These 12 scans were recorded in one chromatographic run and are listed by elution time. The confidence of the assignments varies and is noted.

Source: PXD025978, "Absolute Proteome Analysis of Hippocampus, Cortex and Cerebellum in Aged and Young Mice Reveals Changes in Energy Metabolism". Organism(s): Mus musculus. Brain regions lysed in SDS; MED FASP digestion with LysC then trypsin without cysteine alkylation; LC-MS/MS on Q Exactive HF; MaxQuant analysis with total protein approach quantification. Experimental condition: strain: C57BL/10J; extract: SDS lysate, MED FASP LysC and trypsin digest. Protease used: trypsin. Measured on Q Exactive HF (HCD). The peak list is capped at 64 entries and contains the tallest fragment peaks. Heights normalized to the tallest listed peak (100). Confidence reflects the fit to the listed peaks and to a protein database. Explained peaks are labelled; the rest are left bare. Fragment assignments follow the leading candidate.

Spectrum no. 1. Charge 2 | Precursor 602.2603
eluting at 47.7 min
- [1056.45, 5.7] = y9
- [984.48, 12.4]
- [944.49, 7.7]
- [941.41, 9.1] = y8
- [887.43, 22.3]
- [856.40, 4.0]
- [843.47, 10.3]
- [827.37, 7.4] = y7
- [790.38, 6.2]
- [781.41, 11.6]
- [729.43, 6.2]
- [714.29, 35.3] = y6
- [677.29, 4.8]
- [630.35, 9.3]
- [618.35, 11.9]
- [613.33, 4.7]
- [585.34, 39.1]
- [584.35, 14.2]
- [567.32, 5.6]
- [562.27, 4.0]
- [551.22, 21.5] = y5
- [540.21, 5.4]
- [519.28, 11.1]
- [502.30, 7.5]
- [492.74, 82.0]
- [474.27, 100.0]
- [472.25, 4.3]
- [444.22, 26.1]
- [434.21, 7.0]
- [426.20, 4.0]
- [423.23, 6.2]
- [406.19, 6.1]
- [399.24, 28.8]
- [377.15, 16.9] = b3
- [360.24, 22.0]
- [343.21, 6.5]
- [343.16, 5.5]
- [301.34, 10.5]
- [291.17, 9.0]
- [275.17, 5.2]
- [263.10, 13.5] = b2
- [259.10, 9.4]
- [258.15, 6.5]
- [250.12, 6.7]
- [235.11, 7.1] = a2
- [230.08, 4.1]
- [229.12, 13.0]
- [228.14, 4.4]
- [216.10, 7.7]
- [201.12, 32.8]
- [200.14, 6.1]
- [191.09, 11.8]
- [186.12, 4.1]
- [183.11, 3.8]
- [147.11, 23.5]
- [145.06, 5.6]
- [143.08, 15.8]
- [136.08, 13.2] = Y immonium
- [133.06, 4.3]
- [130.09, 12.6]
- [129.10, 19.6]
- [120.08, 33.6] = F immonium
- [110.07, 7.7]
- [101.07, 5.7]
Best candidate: FDNLYGCRES [firm, 99%]
Calculated monoisotopic mass: 1202.5026 Da; Intensity explained: 18%; Backbone bonds with an ion: 5 of 9

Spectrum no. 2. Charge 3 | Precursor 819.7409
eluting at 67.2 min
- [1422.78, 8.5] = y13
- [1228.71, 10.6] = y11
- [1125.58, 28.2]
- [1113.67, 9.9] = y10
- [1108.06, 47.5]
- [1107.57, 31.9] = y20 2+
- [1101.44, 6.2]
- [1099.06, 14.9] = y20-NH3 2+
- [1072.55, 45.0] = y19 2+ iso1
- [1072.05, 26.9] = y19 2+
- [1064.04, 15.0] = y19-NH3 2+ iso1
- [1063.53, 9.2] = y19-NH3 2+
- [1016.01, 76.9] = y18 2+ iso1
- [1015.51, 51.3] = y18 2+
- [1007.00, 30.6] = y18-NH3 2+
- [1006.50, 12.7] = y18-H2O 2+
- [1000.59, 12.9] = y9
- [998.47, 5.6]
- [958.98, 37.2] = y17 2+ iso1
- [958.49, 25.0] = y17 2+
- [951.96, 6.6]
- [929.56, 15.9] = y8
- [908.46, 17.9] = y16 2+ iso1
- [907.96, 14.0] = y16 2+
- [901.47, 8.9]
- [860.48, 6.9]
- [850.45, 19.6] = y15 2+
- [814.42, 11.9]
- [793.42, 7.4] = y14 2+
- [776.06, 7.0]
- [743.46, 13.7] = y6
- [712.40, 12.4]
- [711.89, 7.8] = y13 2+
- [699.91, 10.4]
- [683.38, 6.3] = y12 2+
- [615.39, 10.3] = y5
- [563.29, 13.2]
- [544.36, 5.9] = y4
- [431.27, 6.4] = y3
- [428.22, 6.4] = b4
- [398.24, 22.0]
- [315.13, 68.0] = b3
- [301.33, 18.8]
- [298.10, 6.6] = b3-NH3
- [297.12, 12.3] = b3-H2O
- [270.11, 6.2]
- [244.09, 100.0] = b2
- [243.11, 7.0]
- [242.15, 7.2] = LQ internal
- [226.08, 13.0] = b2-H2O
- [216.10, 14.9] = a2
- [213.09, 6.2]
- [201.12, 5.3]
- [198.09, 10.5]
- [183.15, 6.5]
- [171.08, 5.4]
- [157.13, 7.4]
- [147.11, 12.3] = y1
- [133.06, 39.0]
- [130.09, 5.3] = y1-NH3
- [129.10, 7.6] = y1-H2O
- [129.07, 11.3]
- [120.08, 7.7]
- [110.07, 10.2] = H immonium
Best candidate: N(deam)QALNTDNYGHDLASVQALQRK [good, 85%]; alternatively NQ(deam)ALNTDNYGHDLASVQALQRK [speculative, 5%]
Same sequence; the site is what is uncertain.
Calculated monoisotopic mass: 2456.2044 Da; Intensity explained: 72%; Backbone bonds with an ion: 18 of 21

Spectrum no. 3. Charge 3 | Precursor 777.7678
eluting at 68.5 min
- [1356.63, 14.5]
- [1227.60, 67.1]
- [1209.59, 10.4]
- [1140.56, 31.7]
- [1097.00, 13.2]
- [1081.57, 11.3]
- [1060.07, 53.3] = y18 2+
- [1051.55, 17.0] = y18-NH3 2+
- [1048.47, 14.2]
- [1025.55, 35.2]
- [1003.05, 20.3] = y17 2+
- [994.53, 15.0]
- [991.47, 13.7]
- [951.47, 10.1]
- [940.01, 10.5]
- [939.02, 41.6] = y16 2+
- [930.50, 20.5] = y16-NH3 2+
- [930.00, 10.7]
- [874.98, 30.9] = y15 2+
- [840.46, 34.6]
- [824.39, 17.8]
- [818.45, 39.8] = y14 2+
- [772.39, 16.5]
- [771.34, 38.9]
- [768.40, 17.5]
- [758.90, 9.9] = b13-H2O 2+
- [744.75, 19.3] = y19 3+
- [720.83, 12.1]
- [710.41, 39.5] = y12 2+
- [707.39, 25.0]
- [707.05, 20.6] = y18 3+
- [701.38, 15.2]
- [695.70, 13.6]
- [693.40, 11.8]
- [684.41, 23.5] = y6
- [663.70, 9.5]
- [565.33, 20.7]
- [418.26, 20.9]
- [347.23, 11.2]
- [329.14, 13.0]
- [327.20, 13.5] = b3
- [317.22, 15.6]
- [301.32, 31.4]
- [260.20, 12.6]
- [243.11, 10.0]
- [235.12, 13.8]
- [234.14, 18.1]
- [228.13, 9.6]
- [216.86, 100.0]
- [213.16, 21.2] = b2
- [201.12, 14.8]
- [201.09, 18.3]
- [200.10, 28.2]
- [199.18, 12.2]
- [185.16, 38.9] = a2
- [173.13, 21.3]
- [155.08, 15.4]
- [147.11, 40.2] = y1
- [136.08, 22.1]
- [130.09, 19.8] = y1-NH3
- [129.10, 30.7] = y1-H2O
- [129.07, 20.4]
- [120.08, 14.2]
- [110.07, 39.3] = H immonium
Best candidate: VLNQQLTN(deam)HIRDTLPGLRNK [good, 85%]
Calculated monoisotopic mass: 2330.2819 Da; Intensity explained: 37%; Backbone bonds with an ion: 9 of 19

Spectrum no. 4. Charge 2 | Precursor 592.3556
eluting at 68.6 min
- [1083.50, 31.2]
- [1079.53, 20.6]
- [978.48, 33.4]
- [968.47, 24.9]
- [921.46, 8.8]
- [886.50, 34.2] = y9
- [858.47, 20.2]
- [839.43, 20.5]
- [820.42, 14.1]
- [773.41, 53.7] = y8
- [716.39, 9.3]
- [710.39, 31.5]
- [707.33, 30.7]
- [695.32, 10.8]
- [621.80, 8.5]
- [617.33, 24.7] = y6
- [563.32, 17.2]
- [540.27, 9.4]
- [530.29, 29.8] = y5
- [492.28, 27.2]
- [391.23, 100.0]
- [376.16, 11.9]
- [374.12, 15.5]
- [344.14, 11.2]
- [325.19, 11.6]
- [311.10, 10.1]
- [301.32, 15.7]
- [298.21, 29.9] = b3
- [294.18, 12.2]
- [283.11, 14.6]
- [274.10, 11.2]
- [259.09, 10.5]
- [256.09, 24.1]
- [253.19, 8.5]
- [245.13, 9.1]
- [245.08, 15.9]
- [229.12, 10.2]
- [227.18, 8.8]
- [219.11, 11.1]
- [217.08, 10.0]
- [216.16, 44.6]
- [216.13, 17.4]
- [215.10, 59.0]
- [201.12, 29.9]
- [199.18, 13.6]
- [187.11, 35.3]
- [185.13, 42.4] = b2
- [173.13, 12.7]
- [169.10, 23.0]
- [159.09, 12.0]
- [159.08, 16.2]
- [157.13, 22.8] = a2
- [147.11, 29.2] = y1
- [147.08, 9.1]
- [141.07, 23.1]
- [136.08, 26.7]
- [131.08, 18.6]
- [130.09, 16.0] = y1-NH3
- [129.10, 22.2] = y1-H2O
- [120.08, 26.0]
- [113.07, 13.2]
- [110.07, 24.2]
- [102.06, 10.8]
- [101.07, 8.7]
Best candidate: ALILGVSPTANK [firm, 99%]
Calculated monoisotopic mass: 1182.6972 Da; Intensity explained: 22%; Backbone bonds with an ion: 6 of 11

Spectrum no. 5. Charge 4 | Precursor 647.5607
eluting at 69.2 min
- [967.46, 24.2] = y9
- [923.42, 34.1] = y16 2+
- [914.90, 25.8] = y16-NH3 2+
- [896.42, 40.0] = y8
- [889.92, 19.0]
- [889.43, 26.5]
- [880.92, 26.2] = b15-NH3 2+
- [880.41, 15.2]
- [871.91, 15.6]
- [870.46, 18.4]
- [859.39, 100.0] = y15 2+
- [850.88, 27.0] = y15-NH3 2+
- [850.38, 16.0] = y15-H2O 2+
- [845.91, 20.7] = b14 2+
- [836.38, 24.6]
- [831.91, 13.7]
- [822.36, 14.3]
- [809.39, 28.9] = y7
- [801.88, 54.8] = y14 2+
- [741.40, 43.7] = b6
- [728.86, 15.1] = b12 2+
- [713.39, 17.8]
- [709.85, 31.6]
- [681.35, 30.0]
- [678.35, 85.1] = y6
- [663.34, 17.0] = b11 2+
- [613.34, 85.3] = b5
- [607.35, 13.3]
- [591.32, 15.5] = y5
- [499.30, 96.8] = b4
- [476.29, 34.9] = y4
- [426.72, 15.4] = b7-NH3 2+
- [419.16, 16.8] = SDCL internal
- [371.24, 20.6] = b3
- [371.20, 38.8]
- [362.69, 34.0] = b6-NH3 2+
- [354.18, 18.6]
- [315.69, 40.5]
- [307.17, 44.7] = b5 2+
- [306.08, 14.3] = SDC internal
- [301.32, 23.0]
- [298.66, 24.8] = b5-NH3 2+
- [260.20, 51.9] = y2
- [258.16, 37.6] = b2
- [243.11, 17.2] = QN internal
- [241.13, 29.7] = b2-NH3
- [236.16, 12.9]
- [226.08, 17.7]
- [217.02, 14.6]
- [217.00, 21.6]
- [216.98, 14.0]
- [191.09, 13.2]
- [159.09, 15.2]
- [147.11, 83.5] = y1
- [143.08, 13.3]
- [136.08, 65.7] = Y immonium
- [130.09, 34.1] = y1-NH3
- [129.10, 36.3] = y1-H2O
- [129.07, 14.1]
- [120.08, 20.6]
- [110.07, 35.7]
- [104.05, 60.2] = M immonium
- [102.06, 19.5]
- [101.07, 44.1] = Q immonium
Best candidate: TRLQNQQN(deam)GQRMYASMSDCLIK picked at isotope +1 [good, 90%]
Calculated monoisotopic mass: 2585.2149 Da; Intensity explained: 71%; Backbone bonds with an ion: 17 of 21

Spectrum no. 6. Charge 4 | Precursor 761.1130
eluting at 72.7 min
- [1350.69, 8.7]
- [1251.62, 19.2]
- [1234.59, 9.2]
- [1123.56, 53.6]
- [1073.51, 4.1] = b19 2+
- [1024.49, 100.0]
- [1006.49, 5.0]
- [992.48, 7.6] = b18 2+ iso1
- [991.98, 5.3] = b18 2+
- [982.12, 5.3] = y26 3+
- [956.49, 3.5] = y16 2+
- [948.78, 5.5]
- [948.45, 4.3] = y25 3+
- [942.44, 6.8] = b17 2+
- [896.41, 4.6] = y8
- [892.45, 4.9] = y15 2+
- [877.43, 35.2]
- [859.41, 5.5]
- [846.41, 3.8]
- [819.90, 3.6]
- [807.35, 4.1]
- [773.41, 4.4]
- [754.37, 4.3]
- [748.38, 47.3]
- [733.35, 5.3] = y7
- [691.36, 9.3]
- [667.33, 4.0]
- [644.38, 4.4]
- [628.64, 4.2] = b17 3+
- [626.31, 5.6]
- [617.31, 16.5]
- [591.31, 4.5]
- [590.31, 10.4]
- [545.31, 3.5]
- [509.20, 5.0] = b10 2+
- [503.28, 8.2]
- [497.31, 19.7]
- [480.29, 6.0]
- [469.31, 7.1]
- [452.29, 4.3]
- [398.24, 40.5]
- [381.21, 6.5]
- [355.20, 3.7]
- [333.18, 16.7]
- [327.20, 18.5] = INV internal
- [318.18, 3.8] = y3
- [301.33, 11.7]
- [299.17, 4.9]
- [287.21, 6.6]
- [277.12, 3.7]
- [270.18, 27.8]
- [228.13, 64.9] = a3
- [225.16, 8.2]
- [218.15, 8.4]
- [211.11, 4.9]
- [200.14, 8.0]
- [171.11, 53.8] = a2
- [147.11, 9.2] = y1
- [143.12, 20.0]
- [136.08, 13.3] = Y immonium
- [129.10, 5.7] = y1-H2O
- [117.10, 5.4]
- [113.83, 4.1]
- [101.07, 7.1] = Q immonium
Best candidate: PTGSYHGDSDLQLERINVYYNEATGNK [good, 90%]
Calculated monoisotopic mass: 3040.4163 Da; Intensity explained: 29%; Backbone bonds with an ion: 11 of 26

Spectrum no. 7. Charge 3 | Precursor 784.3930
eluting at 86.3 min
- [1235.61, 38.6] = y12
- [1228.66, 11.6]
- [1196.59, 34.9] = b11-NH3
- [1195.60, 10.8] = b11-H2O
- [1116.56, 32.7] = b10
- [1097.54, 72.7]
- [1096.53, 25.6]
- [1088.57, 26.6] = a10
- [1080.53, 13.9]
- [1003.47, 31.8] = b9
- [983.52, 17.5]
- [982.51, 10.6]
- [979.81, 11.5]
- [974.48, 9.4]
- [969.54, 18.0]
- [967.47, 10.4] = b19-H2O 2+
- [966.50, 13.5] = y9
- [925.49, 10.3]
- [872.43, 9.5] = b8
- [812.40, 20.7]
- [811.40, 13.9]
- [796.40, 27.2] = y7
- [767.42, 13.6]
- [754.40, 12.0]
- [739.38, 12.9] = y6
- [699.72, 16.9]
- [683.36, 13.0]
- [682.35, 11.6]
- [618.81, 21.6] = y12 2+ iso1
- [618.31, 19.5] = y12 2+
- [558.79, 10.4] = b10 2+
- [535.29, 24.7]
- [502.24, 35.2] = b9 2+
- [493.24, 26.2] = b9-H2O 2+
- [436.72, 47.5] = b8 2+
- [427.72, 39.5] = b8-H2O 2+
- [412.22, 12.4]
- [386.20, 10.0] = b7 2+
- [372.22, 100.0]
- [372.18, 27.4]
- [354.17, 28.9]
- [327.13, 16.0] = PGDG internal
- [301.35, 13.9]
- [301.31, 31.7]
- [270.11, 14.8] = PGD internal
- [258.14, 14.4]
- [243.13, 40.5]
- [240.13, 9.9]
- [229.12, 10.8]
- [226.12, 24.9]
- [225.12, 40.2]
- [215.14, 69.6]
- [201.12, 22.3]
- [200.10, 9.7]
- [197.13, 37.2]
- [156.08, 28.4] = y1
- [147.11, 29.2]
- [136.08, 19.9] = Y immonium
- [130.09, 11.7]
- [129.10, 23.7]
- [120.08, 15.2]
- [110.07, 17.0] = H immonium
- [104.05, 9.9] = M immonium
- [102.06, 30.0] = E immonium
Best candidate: YGGRHTVTMIPGDGIGPELMLH [good, 90%]
Calculated monoisotopic mass: 2350.1562 Da; Intensity explained: 40%; Backbone bonds with an ion: 8 of 21

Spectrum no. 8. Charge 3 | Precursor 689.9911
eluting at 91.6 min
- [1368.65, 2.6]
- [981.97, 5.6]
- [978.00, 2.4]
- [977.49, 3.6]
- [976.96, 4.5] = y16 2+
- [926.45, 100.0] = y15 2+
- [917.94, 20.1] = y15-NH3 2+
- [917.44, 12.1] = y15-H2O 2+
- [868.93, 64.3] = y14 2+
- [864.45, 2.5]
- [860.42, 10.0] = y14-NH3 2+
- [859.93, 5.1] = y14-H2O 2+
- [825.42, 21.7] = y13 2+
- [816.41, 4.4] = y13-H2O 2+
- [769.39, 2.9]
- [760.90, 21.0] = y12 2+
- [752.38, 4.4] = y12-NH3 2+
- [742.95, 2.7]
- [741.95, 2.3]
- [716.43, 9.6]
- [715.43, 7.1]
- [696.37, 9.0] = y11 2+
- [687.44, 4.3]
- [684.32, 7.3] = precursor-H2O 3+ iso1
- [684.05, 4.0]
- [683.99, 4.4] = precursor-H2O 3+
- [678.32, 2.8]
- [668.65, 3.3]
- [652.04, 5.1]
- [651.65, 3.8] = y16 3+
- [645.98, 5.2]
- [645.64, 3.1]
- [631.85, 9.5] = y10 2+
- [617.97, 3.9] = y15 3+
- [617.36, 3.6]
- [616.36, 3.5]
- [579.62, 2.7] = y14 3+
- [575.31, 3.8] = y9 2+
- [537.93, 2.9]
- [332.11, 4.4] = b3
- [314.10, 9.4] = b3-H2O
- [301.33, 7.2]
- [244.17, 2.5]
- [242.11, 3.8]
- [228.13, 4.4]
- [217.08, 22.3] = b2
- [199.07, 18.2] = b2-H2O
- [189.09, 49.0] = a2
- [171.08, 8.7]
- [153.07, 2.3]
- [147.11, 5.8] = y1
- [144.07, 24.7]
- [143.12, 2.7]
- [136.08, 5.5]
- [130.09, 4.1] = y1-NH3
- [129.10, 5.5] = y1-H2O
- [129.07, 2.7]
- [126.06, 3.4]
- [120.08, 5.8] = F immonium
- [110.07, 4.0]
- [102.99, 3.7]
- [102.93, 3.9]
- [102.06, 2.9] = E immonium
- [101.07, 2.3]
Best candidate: DTDSEEEIREAFRVFD(-h2o)K [tentative, 60%]; alternatively DTDSEEEIRE(-h2o)AFRVFDK [speculative, 25%]
Same sequence; the site is what is uncertain.

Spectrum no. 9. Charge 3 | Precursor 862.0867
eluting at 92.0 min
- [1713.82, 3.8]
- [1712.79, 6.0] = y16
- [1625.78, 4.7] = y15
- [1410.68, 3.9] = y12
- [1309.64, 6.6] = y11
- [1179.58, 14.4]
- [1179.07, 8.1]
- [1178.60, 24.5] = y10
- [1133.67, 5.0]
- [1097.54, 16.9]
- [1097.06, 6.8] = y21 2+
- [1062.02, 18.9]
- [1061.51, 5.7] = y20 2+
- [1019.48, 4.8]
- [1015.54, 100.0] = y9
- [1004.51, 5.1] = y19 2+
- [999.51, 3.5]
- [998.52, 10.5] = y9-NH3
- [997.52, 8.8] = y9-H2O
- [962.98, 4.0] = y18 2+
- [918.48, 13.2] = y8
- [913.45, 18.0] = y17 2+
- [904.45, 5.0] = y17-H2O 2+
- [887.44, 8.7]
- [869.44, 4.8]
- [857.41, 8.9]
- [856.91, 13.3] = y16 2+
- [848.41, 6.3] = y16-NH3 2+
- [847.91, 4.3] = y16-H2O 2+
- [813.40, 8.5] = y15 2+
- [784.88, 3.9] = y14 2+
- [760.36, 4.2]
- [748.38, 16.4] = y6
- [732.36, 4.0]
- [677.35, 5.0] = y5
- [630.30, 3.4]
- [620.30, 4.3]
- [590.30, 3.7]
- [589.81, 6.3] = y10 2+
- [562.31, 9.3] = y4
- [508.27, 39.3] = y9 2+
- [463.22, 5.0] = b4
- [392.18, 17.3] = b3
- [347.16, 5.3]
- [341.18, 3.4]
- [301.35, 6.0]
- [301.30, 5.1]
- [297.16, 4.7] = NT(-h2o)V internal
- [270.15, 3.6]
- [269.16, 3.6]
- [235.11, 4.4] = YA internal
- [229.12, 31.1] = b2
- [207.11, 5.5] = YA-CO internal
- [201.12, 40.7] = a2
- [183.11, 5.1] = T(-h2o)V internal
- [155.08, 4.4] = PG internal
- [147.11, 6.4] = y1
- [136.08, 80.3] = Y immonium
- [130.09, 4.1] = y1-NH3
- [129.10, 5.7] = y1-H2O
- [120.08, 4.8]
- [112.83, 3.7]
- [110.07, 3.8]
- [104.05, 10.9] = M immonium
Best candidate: DLYANT(-h2o)VLSGGTTMYPGIADRMQK [tentative, 45%]; alternatively DLYANT(-h2o)VLSGGTTMYPGLADRMQK [tentative, 45%]
These differ only by I and L, which have the same mass.

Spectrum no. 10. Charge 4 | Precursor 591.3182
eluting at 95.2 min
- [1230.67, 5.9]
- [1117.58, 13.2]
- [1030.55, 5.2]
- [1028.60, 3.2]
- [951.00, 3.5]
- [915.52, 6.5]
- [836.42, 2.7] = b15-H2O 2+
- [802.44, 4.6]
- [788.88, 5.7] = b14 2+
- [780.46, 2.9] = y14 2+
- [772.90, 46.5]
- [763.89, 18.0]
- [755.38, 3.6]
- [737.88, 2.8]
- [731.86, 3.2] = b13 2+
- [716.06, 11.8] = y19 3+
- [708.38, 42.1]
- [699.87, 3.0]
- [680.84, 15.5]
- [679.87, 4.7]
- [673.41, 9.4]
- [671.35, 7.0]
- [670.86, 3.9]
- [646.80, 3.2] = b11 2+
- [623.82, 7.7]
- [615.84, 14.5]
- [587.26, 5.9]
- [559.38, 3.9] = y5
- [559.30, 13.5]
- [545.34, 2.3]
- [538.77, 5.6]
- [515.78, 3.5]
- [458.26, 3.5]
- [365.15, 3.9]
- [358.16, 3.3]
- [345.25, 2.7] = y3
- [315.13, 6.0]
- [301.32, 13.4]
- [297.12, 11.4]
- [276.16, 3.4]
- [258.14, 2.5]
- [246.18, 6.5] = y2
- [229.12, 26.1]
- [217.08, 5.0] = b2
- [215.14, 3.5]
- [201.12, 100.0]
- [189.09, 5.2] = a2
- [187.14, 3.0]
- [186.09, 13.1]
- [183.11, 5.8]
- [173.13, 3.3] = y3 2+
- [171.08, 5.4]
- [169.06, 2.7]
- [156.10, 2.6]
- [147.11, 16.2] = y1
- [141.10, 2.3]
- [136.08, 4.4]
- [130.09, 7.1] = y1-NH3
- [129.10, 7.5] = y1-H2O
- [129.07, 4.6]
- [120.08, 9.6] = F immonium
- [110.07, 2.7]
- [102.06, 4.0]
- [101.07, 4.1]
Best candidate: TDPRSMN(deam)SRVFIGNLNTLVVK [good, 85%]
Calculated monoisotopic mass: 2361.2475 Da; Intensity explained: 17%; Backbone bonds with an ion: 9 of 20

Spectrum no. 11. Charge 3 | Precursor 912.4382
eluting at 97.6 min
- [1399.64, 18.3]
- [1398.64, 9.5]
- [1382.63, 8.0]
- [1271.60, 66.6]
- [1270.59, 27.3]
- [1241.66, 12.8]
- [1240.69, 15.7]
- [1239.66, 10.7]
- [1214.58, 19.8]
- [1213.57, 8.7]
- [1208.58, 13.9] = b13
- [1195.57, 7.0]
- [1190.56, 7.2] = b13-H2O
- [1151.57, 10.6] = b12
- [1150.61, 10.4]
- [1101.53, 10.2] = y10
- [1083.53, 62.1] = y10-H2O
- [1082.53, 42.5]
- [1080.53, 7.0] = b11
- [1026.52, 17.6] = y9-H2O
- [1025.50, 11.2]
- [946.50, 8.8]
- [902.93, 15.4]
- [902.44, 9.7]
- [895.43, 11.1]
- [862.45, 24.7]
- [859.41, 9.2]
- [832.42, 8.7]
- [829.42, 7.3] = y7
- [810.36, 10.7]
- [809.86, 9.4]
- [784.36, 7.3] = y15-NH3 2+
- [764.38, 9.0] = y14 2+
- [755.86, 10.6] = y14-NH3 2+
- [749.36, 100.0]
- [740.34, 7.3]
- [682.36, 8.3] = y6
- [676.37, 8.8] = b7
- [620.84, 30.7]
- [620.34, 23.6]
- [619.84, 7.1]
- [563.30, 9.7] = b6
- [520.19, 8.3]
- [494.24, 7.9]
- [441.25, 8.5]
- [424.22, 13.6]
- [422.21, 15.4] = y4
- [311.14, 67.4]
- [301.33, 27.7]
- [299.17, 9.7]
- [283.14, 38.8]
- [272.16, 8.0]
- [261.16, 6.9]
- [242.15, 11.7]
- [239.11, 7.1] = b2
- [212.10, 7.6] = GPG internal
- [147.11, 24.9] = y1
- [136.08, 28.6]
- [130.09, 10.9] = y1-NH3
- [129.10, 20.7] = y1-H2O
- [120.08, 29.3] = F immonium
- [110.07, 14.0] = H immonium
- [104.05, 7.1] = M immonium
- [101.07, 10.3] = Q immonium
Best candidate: HTGPGILSMAN(deam)AGPNTNGSQFFICTAK [fair, 65%]

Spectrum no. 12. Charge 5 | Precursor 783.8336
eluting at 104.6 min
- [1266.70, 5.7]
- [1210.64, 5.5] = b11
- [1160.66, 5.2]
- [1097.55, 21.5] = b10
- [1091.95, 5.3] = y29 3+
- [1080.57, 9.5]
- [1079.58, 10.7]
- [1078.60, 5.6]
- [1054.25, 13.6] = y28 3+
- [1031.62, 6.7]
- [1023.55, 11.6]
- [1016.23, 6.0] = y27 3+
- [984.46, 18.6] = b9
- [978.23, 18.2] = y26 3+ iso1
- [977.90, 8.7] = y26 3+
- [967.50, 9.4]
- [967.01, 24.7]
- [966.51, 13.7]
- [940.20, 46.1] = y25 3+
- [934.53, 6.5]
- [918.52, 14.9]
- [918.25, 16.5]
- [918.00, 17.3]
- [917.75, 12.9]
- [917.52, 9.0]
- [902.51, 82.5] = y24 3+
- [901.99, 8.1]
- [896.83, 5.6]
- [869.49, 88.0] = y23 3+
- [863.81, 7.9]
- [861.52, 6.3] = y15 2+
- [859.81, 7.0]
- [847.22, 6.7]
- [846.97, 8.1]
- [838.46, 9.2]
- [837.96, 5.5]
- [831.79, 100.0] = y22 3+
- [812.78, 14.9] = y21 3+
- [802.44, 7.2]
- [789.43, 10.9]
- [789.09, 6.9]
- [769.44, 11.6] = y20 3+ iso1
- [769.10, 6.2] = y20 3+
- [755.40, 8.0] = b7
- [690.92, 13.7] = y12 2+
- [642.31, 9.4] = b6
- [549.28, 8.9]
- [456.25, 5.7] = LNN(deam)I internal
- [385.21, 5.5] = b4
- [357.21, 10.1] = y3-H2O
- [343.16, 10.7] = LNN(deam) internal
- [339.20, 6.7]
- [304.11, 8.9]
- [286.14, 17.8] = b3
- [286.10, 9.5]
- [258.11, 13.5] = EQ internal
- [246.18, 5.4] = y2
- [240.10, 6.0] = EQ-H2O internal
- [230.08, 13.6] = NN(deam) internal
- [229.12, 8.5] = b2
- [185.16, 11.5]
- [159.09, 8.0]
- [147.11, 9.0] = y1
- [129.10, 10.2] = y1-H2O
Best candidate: IDGVEQLNN(deam)ILVIGMTNRPDLIDEALLRPGRLEVK [tentative, 55%]; alternatively IDGVEQLN(deam)NILVIGMTNRPDLIDEALLRPGRLEVK [tentative, 40%]
Same sequence; the site is what is uncertain.